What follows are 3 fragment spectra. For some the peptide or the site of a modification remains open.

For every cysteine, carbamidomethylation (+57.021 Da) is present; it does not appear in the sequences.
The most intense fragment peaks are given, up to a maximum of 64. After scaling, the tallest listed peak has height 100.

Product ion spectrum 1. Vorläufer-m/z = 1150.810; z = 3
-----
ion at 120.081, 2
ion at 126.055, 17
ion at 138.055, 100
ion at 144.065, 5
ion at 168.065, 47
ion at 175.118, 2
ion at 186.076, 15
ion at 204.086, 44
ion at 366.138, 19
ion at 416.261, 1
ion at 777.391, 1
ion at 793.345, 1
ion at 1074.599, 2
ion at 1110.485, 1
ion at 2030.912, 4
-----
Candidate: no confident match

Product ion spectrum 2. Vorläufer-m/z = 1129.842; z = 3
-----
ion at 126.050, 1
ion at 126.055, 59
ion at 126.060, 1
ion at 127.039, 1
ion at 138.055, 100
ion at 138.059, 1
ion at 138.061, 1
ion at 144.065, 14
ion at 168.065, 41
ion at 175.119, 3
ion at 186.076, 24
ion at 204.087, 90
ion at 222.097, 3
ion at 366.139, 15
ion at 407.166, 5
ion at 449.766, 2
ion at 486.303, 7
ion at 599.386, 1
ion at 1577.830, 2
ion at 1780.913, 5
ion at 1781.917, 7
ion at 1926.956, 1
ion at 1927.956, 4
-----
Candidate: MIEN(+1809.67)GSLSFLPTLR (0.90)
Molecular formula: C140H231N23O70S; Monoisotopic mass: 3386.4944 Da; Stretches of unproven order: M1-F9, P11-L13
Peak annotations: 138.06 (ox HexNAc fragment), 144.07 (ox HexNAc fragment), 168.07 (ox HexNAc-2H2O), 175.12 (y1), 186.08 (ox HexNAc-H2O), 204.09 (ox HexNAc), 366.14 (ox HexHexNAc), 486.30 (y4), 599.39 (y5), 1577.83 (Y0), 1780.91 (Y1), 1781.92 (Y1 isotope), 1926.96 (Y1+Fuc)

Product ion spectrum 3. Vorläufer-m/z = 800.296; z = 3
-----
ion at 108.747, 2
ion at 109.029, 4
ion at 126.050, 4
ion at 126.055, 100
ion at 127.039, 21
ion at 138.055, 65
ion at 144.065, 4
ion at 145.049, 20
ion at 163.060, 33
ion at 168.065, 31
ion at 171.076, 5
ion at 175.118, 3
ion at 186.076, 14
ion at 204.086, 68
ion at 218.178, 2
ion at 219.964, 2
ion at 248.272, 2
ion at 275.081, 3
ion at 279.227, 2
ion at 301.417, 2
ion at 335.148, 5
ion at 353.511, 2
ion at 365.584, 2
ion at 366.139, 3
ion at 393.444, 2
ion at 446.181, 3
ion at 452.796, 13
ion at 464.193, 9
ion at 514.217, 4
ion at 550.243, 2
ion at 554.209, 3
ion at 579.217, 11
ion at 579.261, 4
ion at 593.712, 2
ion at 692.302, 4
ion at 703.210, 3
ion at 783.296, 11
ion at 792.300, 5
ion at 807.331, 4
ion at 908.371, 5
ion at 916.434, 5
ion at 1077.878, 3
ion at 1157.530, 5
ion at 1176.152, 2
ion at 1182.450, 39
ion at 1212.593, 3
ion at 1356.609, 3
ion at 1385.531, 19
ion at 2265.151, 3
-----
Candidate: N(+1216.42)CTDIDECR (0.90)
Molecular formula: C89H147N17O55S2; Monoisotopic mass: 2397.8670 Da; Stretches of unproven order: N1-C2
Peak annotations: 138.06 (ox HexNAc fragment), 144.07 (ox HexNAc fragment), 168.07 (ox HexNAc-2H2O), 175.12 (y1), 186.08 (ox HexNAc-H2O), 204.09 (ox HexNAc), 275.08 (b2), 335.15 (y2), 366.14 (ox HexHexNAc), 446.18 (y3-18), 464.19 (y3), 579.22 (y4), 692.30 (y5), 807.33 (y6), 908.37 (y7), 1182.45 (Y0), 1385.53 (Y1)

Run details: The sample was obtained from Homo sapiens. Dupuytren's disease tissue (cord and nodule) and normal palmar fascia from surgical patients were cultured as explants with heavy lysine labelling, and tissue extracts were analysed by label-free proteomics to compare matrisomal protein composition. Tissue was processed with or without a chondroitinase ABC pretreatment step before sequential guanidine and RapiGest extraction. The protease used was trypsin. The instrument was Q Exactive.